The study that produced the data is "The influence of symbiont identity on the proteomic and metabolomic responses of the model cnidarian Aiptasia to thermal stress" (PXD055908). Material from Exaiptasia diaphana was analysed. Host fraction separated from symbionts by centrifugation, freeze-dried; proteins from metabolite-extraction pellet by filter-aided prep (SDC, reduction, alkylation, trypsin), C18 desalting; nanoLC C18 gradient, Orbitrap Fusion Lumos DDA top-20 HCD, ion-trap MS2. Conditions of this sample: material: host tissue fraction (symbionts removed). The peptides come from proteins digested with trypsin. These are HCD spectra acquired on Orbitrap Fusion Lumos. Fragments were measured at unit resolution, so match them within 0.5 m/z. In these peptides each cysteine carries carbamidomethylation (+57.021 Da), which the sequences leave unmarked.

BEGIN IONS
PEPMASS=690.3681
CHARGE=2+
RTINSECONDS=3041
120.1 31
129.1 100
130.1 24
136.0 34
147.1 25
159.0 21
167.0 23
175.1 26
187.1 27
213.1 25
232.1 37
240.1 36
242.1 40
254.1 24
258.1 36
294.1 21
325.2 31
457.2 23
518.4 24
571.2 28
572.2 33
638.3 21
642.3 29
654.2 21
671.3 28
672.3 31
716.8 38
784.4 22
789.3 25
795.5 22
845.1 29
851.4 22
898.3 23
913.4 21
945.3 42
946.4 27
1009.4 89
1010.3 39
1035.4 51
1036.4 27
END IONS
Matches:
1) VGTIGYM(+15.99)APEVVK (near certain)
Mods: oxidation on M7 | Calculated mass: 1378.7166 Da | Precursor error: +3.6 ppm | Intensity explained: 42% | Cleavages seen: 7 of 12 | Protein: G protein-coupled receptor kinase (A0A913XMY9) | Order not fixed by the main ion series: V1-T3, G5-Y6, P9-E10
Peak labels:
mz,ion
129.1,a(2) or y(1)-H2O
136.0,imm. Y
147.1,y(1)
240.1,b(3)-H2O
258.1,b(3)
457.2,y(4)-NH3
571.2,y(5)
642.3,y(6)
789.3,y(7)
1009.4,y(9)
1010.3,y(9) M+1
1035.4,b(10)
1036.4,b(10) M+1